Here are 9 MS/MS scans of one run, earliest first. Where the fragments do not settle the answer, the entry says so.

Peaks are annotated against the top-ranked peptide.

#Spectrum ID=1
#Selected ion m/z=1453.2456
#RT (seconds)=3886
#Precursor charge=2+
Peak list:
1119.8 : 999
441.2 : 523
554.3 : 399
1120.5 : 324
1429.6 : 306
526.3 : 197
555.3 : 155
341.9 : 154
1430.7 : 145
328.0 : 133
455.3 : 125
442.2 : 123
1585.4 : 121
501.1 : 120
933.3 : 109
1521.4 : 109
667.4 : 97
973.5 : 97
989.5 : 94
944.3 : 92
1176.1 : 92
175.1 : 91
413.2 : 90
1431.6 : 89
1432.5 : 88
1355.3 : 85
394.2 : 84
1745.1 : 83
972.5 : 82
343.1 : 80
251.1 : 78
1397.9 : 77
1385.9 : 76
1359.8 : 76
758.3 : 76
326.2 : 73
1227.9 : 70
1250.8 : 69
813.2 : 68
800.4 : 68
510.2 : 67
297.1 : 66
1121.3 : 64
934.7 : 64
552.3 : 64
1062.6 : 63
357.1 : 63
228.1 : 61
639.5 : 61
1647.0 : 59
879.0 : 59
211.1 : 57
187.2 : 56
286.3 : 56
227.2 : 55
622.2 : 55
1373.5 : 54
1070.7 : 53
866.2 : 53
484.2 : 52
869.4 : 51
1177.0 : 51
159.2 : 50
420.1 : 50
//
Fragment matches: y1+ at 175.1; y5+ at 501.1; y7+ at 758.3; y12+ at 1373.5; y15++ at 866.2; y20++ at 1119.8; y21++ at 1176.1; b2+ at 227.2; b3+ at 341.9; b4+ at 441.2; b5+ at 554.3; b6+ at 667.4; y2-H2O+ at 228.1; y5-NH3+ at 484.2; y8-NH3+ at 869.4; a4+ at 413.2; a5+ at 526.3; a6+ at 639.5; imm W at 159.2; b4+ 13C at 442.2; b5+ 13C at 555.3
Peptide: ILDVLIPPAKNNWGQTEQ(+0.98)QQEPSAAR at M+1 (long shot, 25%); or ILDVLIPPAKNNWGQ(+0.98)TEQQQEPSAAR at M+1 (long shot, 20%); or ILDVLIPPAKN(+0.98)NWGQTEQQQEPSAAR at M+1 (long shot, 15%); or ILDVLIPPAKNNWGQTEQQ(+0.98)QEPSAAR at M+1 (long shot, 15%); or something unlisted (long shot, 25%)

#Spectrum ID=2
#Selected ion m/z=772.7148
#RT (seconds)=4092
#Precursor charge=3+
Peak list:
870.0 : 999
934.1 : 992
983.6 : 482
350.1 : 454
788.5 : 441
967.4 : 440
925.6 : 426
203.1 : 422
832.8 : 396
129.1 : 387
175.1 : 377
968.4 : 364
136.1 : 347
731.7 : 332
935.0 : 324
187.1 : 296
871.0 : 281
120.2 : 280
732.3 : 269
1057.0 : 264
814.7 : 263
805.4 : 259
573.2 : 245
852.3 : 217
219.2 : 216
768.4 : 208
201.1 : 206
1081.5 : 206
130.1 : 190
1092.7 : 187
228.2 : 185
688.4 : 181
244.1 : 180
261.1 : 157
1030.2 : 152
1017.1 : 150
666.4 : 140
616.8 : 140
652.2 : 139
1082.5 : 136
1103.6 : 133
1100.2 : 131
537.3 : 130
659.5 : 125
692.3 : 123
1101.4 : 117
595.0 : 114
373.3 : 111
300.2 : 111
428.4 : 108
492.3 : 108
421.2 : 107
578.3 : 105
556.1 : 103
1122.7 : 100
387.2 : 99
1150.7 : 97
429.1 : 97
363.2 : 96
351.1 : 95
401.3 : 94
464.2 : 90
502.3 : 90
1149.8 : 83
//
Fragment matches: y1+ at 175.1; y4+ at 573.2; y10++ at 578.3; y13++ at 731.7; y14++ at 788.5; y15++ at 870.0; y16++ at 934.1; y17++ at 983.6; y18++ at 1057.0; y19++ at 1092.7; b2+ at 203.1; b3+ at 350.1; b15++ at 814.7; b15-H2O++ at 805.4; a4+ at 421.2; y5+ or y12++ at 688.4; imm F at 120.2; imm Y at 136.1; b3+ 13C at 351.1
Peptide: MAFVQYLSGYAVEPADQRNR at M+1 (near certain, 99%)
Formula: C102H155N29O31S

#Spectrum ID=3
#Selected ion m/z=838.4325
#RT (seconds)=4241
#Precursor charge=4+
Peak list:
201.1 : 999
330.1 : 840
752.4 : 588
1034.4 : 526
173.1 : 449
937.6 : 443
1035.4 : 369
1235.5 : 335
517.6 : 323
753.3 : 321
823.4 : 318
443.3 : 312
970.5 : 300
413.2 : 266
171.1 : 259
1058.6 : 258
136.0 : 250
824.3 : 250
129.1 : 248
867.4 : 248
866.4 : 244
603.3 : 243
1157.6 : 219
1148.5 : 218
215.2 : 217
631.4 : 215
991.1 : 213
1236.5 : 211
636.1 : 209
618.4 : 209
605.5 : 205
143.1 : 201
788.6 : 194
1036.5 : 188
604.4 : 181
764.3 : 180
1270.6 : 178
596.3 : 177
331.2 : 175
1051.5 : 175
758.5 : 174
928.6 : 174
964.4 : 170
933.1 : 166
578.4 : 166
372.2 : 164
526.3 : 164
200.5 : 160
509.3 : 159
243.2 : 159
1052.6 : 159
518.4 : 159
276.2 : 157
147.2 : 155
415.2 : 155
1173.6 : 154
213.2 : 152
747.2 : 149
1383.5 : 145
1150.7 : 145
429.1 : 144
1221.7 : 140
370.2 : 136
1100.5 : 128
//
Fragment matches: none
Peptide: unassigned

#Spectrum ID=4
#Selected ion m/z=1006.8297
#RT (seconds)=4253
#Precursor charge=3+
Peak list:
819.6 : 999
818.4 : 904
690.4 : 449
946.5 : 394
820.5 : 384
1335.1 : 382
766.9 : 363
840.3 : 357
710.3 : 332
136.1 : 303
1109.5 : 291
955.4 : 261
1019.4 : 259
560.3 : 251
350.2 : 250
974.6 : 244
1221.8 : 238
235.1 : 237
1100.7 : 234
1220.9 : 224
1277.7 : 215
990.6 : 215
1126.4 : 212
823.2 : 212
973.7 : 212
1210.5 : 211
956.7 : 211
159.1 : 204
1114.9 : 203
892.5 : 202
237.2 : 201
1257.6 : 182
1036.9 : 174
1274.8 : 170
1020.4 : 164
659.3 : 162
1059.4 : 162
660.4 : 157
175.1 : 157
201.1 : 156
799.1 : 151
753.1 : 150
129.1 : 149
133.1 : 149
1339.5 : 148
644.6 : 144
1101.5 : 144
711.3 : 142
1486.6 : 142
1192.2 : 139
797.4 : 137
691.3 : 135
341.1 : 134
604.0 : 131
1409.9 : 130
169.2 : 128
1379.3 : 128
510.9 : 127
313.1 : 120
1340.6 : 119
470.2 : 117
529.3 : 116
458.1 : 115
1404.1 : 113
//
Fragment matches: y1+ at 175.1; y8+ at 818.4; y9+ at 946.5; y10+ at 1109.5; y11+ at 1210.5; y12+ at 1339.5; y13+ at 1486.6; y21++ at 1192.2; y23++ at 1277.7; y24++ at 1335.1; y25++ at 1404.1; b3+ at 350.2; b13++ at 710.3; b15++ at 840.3; b17++ at 955.4; b18++ at 1036.9; b22+++ at 819.6; b14++ or b20+++ at 766.9; imm Y at 136.1; y12+ 13C at 1340.6
Peptide: LVHN(+0.98)GNPNRTLAMIFETYQPGTTTGER (very likely, 90%)
Formula: C130H204N38O43S

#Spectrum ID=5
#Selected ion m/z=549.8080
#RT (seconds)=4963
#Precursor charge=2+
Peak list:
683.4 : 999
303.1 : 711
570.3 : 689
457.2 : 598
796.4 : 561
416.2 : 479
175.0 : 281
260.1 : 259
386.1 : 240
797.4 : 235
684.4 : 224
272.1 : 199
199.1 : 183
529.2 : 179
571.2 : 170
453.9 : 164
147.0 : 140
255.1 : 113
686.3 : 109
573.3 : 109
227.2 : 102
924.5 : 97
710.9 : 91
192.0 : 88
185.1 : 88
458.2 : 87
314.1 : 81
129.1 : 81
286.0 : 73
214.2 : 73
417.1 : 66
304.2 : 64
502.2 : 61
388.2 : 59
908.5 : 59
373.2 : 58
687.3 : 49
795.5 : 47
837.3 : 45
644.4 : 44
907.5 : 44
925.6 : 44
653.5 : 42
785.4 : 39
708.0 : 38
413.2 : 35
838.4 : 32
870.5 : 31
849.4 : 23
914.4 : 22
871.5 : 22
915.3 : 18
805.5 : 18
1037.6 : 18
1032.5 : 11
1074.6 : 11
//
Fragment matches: y2+ at 272.1; y3+ at 386.1; y4+ at 457.2; y5+ at 570.3; y6+ at 683.4; y7+ at 796.4; b2+ at 303.1; b3+ at 416.2; b4+ at 529.2; y2-NH3+ at 255.1; b2-NH3+ at 286.0; a1+ at 147.0; a3+ at 388.2; b1+ or y1+ at 175.0; y8+ or b8+ at 924.5; b3+ 13C at 417.1; y4+ 13C at 458.2; y5+ 13C at 571.2; y6+ 13C at 684.4; y7+ 13C at 797.4
Peptide: (+43.01)-MQILLANPR (very likely, 90%)
Formula: C47H83N15O13S

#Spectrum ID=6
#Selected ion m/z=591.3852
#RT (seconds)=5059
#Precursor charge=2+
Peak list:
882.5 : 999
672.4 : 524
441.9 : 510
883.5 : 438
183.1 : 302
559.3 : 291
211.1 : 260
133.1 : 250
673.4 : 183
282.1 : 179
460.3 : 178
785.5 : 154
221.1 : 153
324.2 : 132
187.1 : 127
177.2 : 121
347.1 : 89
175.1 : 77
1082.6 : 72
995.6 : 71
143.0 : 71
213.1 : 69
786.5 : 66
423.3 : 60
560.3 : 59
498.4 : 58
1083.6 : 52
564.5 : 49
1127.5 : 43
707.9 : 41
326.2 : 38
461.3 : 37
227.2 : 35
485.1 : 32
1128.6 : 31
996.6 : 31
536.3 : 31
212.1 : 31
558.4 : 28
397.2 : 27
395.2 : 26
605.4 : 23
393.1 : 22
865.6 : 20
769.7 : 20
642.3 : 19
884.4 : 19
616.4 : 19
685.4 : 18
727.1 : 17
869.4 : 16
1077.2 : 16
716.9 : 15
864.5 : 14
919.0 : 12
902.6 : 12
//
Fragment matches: y1+ at 175.1; y3+ at 347.1; y4+ at 460.3; y5+ at 559.3; y6+ at 672.4; y7+ at 785.5; y8+ at 882.5; y8++ at 441.9; y9+ at 995.6; y9++ at 498.4; y10+ at 1082.6; b2+ at 187.1; b4+ at 397.2; y8-H2O+ at 864.5; y8-NH3+ at 865.6; b3-H2O+ at 282.1; b6-H2O+ at 605.4; y4+ 13C at 461.3; y5+ 13C at 560.3; y6+ 13C at 673.4; y7+ 13C at 786.5; y8+ 13C at 883.5; y9+ 13C at 996.6; y10+ 13C at 1083.6
Peptide: VSLPILVLTAR (near certain, 99%)
Formula: C55H100N14O14

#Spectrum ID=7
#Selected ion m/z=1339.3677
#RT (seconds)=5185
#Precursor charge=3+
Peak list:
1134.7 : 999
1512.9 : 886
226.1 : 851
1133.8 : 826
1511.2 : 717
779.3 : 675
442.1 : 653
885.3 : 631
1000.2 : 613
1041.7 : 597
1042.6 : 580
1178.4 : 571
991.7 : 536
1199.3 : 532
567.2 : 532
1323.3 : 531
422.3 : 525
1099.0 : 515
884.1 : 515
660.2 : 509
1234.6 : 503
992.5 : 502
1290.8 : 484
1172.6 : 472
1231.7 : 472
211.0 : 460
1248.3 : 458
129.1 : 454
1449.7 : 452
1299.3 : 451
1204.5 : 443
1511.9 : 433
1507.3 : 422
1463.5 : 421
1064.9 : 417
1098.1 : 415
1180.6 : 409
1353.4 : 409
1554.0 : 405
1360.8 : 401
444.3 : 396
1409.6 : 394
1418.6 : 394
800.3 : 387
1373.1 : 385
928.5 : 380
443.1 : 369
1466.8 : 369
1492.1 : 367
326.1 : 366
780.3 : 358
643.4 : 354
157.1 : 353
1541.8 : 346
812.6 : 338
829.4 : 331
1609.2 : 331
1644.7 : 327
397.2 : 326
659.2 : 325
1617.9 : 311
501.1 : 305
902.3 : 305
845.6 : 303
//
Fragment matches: y5+ at 567.2; y7+ at 779.3; b4+ at 397.2; b12+ at 1360.8; b18++ at 1041.7; b19++ at 1098.1; b20++ at 1133.8; b21++ at 1199.3; b30++ at 1617.9; a2+ or y1-H2O+ at 157.1; y7+ 13C at 780.3
Peptide: LAIVIDDFGYRPHNENQVLAMPSAISVAVLPDSPHAR at M+3 (very likely, 85%); or something unlisted (long shot, 15%)
Formula: C179H282N50O53S

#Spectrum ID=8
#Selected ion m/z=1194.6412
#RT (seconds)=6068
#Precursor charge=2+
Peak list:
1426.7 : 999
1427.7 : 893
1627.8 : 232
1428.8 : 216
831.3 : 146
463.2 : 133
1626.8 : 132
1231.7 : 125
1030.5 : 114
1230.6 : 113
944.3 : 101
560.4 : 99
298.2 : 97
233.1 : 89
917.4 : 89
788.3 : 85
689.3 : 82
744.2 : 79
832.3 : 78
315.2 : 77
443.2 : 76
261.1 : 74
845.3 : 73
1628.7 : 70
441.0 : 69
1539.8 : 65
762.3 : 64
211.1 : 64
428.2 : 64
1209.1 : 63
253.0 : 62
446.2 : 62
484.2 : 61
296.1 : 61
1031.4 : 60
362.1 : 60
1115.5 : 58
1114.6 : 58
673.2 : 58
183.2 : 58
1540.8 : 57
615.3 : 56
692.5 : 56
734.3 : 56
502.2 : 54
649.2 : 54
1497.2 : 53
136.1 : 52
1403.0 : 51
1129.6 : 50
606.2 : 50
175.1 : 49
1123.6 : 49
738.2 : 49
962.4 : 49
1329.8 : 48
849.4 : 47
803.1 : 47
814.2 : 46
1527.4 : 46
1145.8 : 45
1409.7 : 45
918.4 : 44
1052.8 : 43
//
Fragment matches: y5+ at 560.4; y6+ at 689.3; y7+ at 788.3; y8+ at 917.4; y9+ at 1030.5; y10+ at 1129.6; y11+ at 1230.6; y12+ at 1329.8; y13+ at 1426.7; y14+ at 1539.8; y15+ at 1626.8; b2+ at 261.1; b3+ at 362.1; b5+ at 606.2; b7+ at 762.3; b8+ at 849.4; b9+ at 962.4; y13-NH3+ at 1409.7; b7-H2O+ at 744.2; b8-H2O+ at 831.3; b9-H2O+ at 944.3; a2+ at 233.1; a4+ at 463.2; a7+ at 734.3; y8+ 13C at 918.4; y13+ 13C at 1427.7; y14+ 13C at 1540.8
Peptide: IFTEDGVSIPVTVIEVEANRVT (near certain, 99%)
Formula: C106H174N26O36

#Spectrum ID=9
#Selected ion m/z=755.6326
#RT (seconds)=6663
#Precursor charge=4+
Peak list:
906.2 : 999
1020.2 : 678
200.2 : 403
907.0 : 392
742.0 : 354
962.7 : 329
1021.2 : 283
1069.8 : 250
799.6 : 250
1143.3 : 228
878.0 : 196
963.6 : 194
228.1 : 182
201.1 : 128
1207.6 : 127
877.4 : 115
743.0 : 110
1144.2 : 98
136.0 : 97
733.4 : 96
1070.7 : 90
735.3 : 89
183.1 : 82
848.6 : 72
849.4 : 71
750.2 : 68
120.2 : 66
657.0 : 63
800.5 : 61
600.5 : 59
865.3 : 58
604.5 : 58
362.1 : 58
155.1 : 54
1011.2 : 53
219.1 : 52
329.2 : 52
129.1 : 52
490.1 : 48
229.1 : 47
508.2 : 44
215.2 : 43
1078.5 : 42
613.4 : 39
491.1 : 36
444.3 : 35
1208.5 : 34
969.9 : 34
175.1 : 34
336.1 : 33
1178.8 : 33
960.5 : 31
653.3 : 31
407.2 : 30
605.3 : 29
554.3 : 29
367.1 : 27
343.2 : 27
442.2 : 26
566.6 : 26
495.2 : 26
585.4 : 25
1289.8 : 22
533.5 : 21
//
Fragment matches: y1+ at 175.1; y5+ at 733.4; y9++ at 600.5; y10++ at 657.0; y12++ at 742.0; y13++ at 799.6; y15++ at 877.4; y16++ at 906.2; y17++ at 962.7; y18++ at 1020.2; y19++ at 1069.8; y20++ at 1143.3; y21++ at 1178.8; y22++ at 1207.6; b2+ at 228.1; b3+ at 329.2; b4+ at 444.3; b7+ at 735.3; b8-NH3+ at 865.3; b10-H2O+ at 1078.5; b13-H2O++ at 653.3; a2+ at 200.2; imm F at 120.2; imm Y at 136.0
Peptide: NLTDYGAFVDLGGVDGLLHITDMAWK(+42.01)R (likely, 65%); or something unlisted (long shot, 35%)

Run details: Enzymatic digestion was performed using trypsin. Spectra from Orbitrap Fusion, fragmentation method HCD. Expect fragment mass errors of up to 0.5 m/z.